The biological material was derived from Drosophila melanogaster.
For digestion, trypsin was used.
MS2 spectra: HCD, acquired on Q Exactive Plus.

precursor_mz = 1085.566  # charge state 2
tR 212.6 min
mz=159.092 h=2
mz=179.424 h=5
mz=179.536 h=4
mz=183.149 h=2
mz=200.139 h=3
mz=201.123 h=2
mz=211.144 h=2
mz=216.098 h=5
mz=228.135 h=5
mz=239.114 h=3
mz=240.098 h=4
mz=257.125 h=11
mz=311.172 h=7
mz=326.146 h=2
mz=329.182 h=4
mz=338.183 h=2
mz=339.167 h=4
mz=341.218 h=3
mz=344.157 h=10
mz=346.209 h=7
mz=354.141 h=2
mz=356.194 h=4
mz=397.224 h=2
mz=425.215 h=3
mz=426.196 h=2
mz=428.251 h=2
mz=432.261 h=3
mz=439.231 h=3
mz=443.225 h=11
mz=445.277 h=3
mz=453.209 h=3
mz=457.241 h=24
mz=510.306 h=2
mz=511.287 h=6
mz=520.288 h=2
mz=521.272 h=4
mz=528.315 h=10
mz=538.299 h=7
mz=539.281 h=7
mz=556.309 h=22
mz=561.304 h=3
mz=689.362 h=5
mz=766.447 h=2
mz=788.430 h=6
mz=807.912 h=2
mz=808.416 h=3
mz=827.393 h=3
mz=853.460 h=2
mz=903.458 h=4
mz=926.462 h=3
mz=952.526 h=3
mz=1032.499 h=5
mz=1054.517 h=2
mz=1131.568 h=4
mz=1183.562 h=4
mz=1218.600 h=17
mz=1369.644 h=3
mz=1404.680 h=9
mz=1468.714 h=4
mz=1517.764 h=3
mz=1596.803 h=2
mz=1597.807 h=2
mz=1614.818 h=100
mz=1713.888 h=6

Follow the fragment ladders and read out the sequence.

Precursor m/z 1085.566, charge 2+, neutral mass 2169.117 Da.

y series, read from the C-terminus, starting from water plus a proton (19.018):
y? 432.261: +413.243 = a stretch that the mass alone does not identify
y? 561.304: +129.043 = E
y? 689.362: +128.058 = Q
y? 788.430: +99.068 = V
y? 903.458: +115.028 = D
y? 1032.499: +129.041 = E
y? 1131.568: +99.069 = V
y? 1218.600: +87.032 = S
y? 1404.680: +186.080 = W
y? 1517.764: +113.084 = L/I
y? 1614.818: +97.054 = P
y? 1713.888: +99.070 = V
Step from the final y ion to the whole peptide (MH+): 456.24 = a stretch that the mass alone does not identify

b ions: N-terminus first, starting mass one proton (1.007):
b2 201.123: +200.116 = a gap (could be L/I + S, or T + V, in either order)
b3 329.182: +128.059 = Q
b4 457.241: +128.059 = Q
b5 556.309: +99.068 = V
b7 766.447: +210.138 = a gap (could be L/I + P, in either order)
b8 952.526: +186.079 = W

Combined: <200.116>QQVPLWSVEDVQE<413.243>. These steps give only the mass of each gap. I and L are not distinguished.

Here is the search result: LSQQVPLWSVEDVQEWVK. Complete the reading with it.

- LS: calculated 200.116, observed 200.116
- WVK: calculated 413.243, observed 413.243
The peptide's calculated mass is 2169.111 Da.

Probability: 99%
Ions assigned:
mz,ion
432.261,y3
561.304,y4
689.362,y5
788.430,y6
903.458,y7
1032.499,y8
1131.568,y9
1218.600,y10
1404.680,y11
1517.764,y12
1614.818,y13
807.912,y13++
1713.888,y14
201.123,b2
329.182,b3
457.241,b4
556.309,b5
766.447,b7
952.526,b8
1596.803,y13-H2O
311.172,b3-H2O
439.231,b4-H2O
538.299,b5-H2O
539.281,b5-NH3
528.315,a5
183.149,int PL-CO
200.139,int QV-CO
211.144,int PL
216.098,int SQ
228.135,int QV
257.125,int QQ
326.146,int SQQ-H2O
344.157,int SQQ
356.194,int QQV
397.224,int PLW
443.225,int SQQV
159.092,W immonium
808.416,y13++ 13C
1597.807,y13-H2O 13C